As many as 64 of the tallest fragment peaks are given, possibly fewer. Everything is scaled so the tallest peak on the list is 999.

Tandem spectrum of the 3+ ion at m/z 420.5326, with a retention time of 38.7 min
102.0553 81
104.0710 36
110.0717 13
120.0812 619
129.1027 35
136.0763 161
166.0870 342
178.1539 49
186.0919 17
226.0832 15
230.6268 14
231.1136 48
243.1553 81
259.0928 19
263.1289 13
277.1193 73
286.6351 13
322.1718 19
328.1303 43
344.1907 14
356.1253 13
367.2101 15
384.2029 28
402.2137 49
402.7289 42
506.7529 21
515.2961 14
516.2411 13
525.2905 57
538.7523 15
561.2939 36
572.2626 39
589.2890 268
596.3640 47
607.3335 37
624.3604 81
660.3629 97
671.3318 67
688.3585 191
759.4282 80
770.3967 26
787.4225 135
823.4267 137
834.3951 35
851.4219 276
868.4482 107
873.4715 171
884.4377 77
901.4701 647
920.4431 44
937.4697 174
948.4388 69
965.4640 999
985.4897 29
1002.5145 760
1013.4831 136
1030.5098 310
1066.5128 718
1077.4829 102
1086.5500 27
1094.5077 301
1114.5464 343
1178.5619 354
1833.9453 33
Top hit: RRM[+15.9949]EVYNEF (0.99)
Chemical formula: C54H82N16O17S
Matched intensity: 68%
Bonds covered: 6 of 8
Protein: Probable ATP-dependent RNA helicase DDX10 (DDX10, Q13206)
Organism: Homo sapiens
Stretches of unproven order: R1-M3
Peak labels: {"102.0553": "immonium E", "120.0812": "immonium F", "136.0763": "immonium Y", "166.0870": "y1", "230.6268": "b3^2+", "277.1193": "y2-18", "286.6351": "b4-17^2+", "525.2905": "b4-64", "538.7523": "b8-18^2+", "561.2939": "a4", "572.2626": "b4-17", "589.2890": "b4", "624.3604": "b5-64", "660.3629": "a5", "671.3318": "b5-17", "688.3585": "b5", "787.4225": "b6-64", "823.4267": "a6", "834.3951": "b6-17", "851.4219": "b6", "901.4701": "b7-64", "937.4697": "a7", "948.4388": "b7-17", "965.4640": "b7", "1030.5098": "b8-64", "1066.5128": "a8", "1077.4829": "b8-17", "1094.5077": "b8"}

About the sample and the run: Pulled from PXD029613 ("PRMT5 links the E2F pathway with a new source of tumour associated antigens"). The sample material stems from Homo sapiens. The sample: strain: HCT116; material: colon cancer cells. Take into account that no protease digestion was applied to these peptides. Instrument = Orbitrap Fusion Lumos.